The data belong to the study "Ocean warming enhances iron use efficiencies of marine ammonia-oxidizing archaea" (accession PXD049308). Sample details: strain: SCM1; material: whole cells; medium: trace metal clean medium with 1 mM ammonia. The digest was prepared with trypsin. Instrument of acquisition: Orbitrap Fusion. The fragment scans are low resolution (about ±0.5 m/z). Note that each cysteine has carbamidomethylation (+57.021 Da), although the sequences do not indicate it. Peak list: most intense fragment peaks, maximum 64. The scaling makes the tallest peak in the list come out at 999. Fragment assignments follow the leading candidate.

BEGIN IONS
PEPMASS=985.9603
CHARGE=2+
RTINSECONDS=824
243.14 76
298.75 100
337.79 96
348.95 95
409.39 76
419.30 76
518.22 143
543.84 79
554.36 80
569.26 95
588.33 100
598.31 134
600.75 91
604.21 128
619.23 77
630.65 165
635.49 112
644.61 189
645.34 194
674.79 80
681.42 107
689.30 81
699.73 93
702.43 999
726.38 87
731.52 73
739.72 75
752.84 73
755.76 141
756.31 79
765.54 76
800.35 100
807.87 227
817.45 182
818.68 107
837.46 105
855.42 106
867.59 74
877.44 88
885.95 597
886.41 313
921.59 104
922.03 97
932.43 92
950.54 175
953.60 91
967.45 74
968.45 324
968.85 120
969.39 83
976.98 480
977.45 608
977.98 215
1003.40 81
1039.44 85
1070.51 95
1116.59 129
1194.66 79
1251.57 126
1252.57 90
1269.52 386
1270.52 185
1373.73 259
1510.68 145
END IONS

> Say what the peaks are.
518.22  y(5)
702.43  y(7) +PS
817.45  y(8) +D
932.43  y(9) +D
1003.40  y(10) +A
1116.59  y(11) +I
1373.73  y(13) +EQ
1510.68  y(14) +H
756.31  y(14)^2
885.95  y(16)^2 +PY
921.59  y(17)^2 +A
598.31  b(5)
855.42  b(7) +EQ
968.45  b(8) +I
1039.44  b(9) +A
1269.52  b(11) +DD
635.49  b(11)^2
243.14  y(2)-18
588.33  y(6)-17
800.35  y(8)-17
950.54  b(8)-18
1251.57  b(11)-18
837.46  b(7)-18 or y(15)^2
976.98  precursor-18^2
1270.52  b(11) isotope

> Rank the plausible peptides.
EAPYHEQIADDPSSLGNK
Posterior probability: 99%

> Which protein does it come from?
Uncharacterized protein (Nmar_1158, A9A5P9), residues 278 to 295.